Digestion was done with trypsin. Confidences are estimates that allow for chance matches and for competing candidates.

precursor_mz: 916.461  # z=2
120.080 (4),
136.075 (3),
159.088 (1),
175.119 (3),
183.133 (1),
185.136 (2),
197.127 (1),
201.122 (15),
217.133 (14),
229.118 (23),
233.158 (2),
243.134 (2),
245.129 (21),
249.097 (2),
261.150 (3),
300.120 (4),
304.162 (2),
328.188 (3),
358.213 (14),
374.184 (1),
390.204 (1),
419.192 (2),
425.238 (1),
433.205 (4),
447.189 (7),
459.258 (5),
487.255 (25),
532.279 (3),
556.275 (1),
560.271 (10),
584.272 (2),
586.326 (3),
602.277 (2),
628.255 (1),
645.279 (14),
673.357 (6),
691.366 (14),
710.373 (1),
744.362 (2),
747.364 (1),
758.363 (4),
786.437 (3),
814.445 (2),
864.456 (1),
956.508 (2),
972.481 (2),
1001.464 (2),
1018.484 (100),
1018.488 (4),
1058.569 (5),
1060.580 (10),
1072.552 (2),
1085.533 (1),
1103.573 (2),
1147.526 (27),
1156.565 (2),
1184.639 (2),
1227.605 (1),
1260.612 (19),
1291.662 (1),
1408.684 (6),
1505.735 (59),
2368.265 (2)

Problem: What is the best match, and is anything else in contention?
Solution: DLVPFLEPYLPDEER
Reliability: near certain, 99%

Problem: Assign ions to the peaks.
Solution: 1018.484 y_8+, 1147.526 y_9+, 487.255 int PFLE, 229.118 b_2+, 245.129 int PF, 1260.612 y_10+, 201.122 a_2+, 217.133 int PF-CO, 358.213 int PFL, 645.279 y_5+, 433.205 y_3+, 758.363 y_6+, 120.080 imm. F, 328.188 b_3+, 175.119 y_1+, 136.075 imm. Y, 304.162 y_2+, 744.362 y_12-NH3++, 243.134 int LE, 1001.464 y_8-NH3+, 628.255 y_5-NH3+, 390.204 int FLE, 197.127 int VP, 425.238 b_4+

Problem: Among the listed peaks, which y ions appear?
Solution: y1, y2, y3, y5, y6, y8, y9 and y10.

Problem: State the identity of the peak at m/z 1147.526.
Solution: m/z 1147.526 = y_9+; the last 9 residues (EPYLPDEER), charge 1+.